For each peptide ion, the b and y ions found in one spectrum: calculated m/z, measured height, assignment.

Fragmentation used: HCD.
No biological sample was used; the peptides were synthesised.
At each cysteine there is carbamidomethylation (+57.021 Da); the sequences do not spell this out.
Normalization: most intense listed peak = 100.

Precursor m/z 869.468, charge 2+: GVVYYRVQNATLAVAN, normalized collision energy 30
  133.061=53 = y1
  157.097=15 = b2
  204.098=92 = y2
  256.166=46 = b3
  303.166=29 = y3
  374.203=22 = y4
  419.229=13 = b4
  487.287=7 = y5
  540.285=14 = b9 2+
  575.804=50 = b10 2+
  582.292=17 = b5
  588.335=3 = y6
  626.328=100 = b11 2+
  660.357=18 = y12 2+
  682.870=37 = b12 2+
  718.388=51 = b13 2+
  738.393=27 = b6
  767.922=3 = b14 2+
  837.462=26 = b7
  965.520=49 = b8
  1079.563=23 = b9
  1150.600=37 = b10
  1156.643=6 = y11
  1251.648=66 = b11
  1319.707=6 = y12
  1364.732=45 = b12
  1435.769=92 = b13
  1482.770=4 = y13
  1534.838=29 = b14
  1605.875=3 = b15

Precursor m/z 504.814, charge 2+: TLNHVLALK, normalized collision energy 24
  147.113=37 = y1
  215.139=45 = b2
  260.197=14 = y2
  329.182=8 = b3
  331.234=17 = y3
  340.726=4 = y6 2+
  375.219=2 = b7 2+
  397.748=99 = y7 2+
  431.761=2 = b8 2+
  444.318=16 = y4
  454.290=27 = y8 2+
  466.241=11 = b4
  543.386=20 = y5
  565.309=18 = b5
  678.393=16 = b6
  680.445=35 = y6
  749.430=34 = b7
  794.488=100 = y7
  862.515=35 = b8
  907.572=2 = y8

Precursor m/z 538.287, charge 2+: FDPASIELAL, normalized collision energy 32
  132.102=100 = y1
  203.139=82 = y2
  263.103=30 = b2
  518.225=15 = b5
  631.309=18 = b6
  760.351=51 = b7
  873.435=15 = b8

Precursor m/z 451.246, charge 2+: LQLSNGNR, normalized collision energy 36
  175.119=18 = y1
  242.150=37 = b2
  274.133=2 = y5 2+
  289.162=2 = y2
  346.183=9 = y3
  355.234=2 = b3
  460.226=12 = y4
  547.258=58 = y5
  660.342=100 = y6
  788.401=10 = y7